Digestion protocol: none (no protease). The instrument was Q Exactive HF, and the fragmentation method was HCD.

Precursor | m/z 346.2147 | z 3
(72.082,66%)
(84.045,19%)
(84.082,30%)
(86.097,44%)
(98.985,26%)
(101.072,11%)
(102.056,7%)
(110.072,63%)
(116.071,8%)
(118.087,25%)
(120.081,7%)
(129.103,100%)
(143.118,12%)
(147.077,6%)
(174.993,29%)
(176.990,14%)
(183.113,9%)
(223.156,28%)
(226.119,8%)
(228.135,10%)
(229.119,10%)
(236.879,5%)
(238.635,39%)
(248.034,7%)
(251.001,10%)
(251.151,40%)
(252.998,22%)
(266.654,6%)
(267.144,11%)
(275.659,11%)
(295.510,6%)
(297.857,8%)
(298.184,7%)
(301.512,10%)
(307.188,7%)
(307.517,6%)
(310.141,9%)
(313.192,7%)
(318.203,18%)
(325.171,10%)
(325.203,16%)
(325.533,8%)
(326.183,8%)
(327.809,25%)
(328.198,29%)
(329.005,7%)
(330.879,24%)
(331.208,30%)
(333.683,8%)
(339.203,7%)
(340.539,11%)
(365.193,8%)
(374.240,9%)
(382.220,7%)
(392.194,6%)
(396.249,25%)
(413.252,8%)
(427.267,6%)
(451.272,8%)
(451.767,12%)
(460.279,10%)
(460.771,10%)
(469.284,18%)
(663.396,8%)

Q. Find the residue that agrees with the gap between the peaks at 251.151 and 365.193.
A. The gap comes to 114.042. The residue that fits is asparagine (N), residue mass 114.043.

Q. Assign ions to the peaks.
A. 72.08 is immonium V, 110.07 is immonium H, 86.10 is immonium L/I, 251.15 is b2, 238.64 is b4-NH3^2, 84.08 is immonium K-NH3, 223.16 is a2, 118.09 is y1, 396.25 is b7^2, 84.05 is immonium Q-NH3, 451.77 is b8-NH3^2, 101.07 is immonium Q, 275.66 is b5^2, 267.14 is b5-NH3^2, 340.54 is prec-NH3^3, 460.28 is b8^2, 229.12 is y2-NH3, 228.14 is y2-H2O, 374.24 is y3, 663.40 is b6, 413.25 is internal-LNKG, 451.27 is b8-H2O^2, 365.19 is b3, 266.65 is b5-H2O^2, 427.27 is internal-GIKQ

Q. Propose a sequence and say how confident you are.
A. HLNKGIKQV, 99%

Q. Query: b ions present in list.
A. b2, b3, b5, b6, b7 and b8.

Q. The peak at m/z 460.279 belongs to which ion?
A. m/z 460.279 is due to b8^2, that is, the first 8 residues (HLNKGIKQ), charge 2+.

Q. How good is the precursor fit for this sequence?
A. theoretical_mz=346.2136; error=+3.2 ppm.

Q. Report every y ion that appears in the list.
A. y1 and y3.